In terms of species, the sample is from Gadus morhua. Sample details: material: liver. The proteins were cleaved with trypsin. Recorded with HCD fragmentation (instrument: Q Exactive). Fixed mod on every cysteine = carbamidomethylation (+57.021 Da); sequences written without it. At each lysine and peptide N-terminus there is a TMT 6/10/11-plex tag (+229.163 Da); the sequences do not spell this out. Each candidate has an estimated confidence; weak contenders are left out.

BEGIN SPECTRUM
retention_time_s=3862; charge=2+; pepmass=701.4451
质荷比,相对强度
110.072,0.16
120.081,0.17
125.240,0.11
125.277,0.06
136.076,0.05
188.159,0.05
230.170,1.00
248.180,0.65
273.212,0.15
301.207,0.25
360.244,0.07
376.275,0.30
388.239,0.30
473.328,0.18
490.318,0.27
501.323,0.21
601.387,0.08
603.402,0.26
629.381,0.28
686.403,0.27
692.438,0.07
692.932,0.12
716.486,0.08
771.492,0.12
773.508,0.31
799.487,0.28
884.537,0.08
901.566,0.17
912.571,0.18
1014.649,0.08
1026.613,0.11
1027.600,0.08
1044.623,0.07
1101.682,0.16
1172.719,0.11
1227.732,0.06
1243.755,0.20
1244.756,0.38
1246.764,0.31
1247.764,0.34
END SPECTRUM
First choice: ASLQGLLNK
Assignment confidence: high, 99%
PTMs: only the fixed ones; Calculated mass: 1400.8757 Da; Error: -0.0 ppm; Explained intensity: 66%; Protein: Trifunctional enzyme subunit beta, mitochondrial (HADHB, A0A8C5AKX5); Residues: 67-75; Taxon: Gadus morhua; Order not shown by the fragments: none
Peak labels:
- 230.170: whole tag
- 773.508: y5
- 376.275: y1
- 388.239: b2
- 799.487: b6
- 629.381: b4
- 490.318: y2
- 686.403: b5
- 603.402: y3
- 301.207: b1
- 501.323: b3
- 473.328: a3
- 912.571: b7
- 901.566: y6
- 1101.682: y8
- 273.212: a1
- 692.932: prec-NH3 2+
- 771.492: a6
- 1026.613: b8
- 1014.649: y7
- 716.486: y4
- 884.537: y6-NH3
- 601.387: a4
- 360.244: a2
- 692.438: prec-H2O 2+